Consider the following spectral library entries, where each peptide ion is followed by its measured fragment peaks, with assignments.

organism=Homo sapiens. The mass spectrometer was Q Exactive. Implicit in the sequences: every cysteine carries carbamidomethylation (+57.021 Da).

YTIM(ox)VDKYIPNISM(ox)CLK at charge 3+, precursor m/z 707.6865
[185.13, 7.6],[187.14, 19.3] <TI-CO internal>,[192.10, 21.7],[201.12, 7.6] <IS internal>,[212.10, 34.8] <PN internal>,[215.14, 10.8] <TI internal>
[234.54, 10.5],[237.12, 36.0] <a2>,[247.11, 22.6] <b2-H2O>,[265.12, 18.7] <b2>,[298.44, 7.4],[325.19, 10.5] <IPN internal>
[360.19, 22.3] <b3-H2O>,[392.16, 7.5],[420.23, 9.0] <y3>,[481.23, 11.4] <y8-NH3++>,[489.74, 52.9] <y8++>,[495.13, 7.5]
[501.75, 17.2],[590.29, 15.0] <y5-CH4SO>,[624.30, 8.8] <b5>,[654.30, 36.9] <y5>,[703.38, 16.9] <y6-CH4SO>,[733.05, 9.6]
[739.33, 11.6] <b6>,[767.38, 21.3] <y6>,[770.73, 9.4],[867.43, 25.3] <b7>,[879.47, 12.8],[881.43, 17.9] <y7>
[897.45, 11.0],[914.47, 38.5] <y8-CH4SO>,[966.49, 13.3] <b8-CH4SO>,[978.47, 100.0] <y8>,[980.49, 19.0],[1013.49, 10.0]
[1030.49, 36.3] <b8>,[1031.47, 15.6],[1079.60, 10.3],[1143.57, 12.8] <b9>
Match probability: 99%